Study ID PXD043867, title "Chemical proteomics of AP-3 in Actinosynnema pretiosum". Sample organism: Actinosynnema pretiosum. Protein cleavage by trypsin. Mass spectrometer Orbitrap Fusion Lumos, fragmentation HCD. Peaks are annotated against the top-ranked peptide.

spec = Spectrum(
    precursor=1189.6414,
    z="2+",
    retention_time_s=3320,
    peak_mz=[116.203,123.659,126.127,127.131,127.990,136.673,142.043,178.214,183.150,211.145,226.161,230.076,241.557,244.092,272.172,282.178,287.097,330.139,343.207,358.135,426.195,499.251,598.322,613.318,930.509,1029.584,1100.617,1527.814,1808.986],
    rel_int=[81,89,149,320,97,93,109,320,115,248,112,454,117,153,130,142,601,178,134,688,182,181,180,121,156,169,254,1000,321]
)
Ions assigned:
y2: 272.172
y3: 343.207
y9: 930.509
y10: 1029.584
y11: 1100.617
y16: 1527.814
y19: 1808.986
b2: 230.076
b3: 287.097
b4: 358.135
a4: 330.139
int. LP-CO: 183.150
int. LP: 211.145
int. DGA: 244.092
int. PLA: 282.178
int. PGSSVA: 499.251
Interpretation: NDGAVLPLAPGSSVAVIGAFAQAPR [0.90]
Mods: none
Molecular formula: C106H172N30O32
Calculated mass: 2377.2754 Da
Precursor mass error: -3.0 ppm
Share of listed intensity explained: 71%
Bond coverage: 10 of 24
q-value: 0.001
Species: Actinosynnema pretiosum